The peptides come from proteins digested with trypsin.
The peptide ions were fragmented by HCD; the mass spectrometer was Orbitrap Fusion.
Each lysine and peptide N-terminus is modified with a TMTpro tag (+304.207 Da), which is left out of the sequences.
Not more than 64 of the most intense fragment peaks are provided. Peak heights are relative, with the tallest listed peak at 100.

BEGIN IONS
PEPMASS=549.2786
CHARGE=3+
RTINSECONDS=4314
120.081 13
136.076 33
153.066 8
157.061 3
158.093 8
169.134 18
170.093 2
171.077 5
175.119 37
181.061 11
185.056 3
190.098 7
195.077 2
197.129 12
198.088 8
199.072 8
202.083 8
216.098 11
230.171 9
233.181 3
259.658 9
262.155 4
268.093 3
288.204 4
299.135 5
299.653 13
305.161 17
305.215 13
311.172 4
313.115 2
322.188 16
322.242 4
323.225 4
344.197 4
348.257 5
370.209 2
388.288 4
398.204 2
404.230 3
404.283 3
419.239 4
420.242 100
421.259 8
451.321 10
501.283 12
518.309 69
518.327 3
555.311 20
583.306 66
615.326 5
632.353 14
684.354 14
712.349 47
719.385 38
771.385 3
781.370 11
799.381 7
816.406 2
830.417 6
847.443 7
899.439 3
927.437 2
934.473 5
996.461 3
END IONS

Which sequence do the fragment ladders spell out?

The precursor ion at m/z 549.2786 carries charge 3+, so its neutral mass is 1644.814 Da.

y ions: C-terminus first, starting mass water plus a proton (19.018):
y1 175.119: +156.101 = R
y2 322.188: +147.069 = F
y3 421.259: +99.071 = V
y4 518.309: +97.050 = P
y5 632.353: +114.044 = N
y6 719.385: +87.032 = S
y7 847.443: +128.058 = Q
y8 934.473: +87.030 = S
Delta mass, final y ion to intact peptide (MH+): 711.35 = a gap, left open

The b series is read from the N-terminus and starts from a proton (1.007):
b1 420.242: +419.235 = D with the terminal +304.21
b2 583.306: +163.064 = Y
b3 712.349: +129.043 = E
b4 799.381: +87.032 = S
b5 927.437: +128.056 = Q

DYESQSNPVFR matches; calculated mass 1644.807 Da.

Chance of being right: 99%
Marked peaks: 120.081 [immonium F], 136.076 [immonium Y], 158.093 [y1-NH3], 169.134 [int(PV-CO)], 175.119 [y1], 197.129 [int(PV)], 198.088 [int(SQ-H2O)], 202.083 [int(SN)], 216.098 [int(SQ)], 259.658 [y4²⁺], 299.135 [int(SNP)], 305.161 [y2-NH3], 305.215 [tag ion], 311.172 [int(NPV)], 322.188 [y2], 344.197 [int(PVF)], 398.204 [int(SNPV)], 404.230 [y3-NH3], 420.242 [b1], 421.259 [y3], 501.283 [y4-NH3], 518.309 [y4], 555.311 [a2], 583.306 [b2], 615.326 [y5-NH3], 632.353 [y5], 684.354 [a3], 712.349 [b3], 719.385 [y6], 771.385 [a4], 781.370 [b4-H2O], 799.381 [b4], 830.417 [y7-NH3], 847.443 [y7], 899.439 [a5], 927.437 [b5], 934.473 [y8], 996.461 [b6-H2O]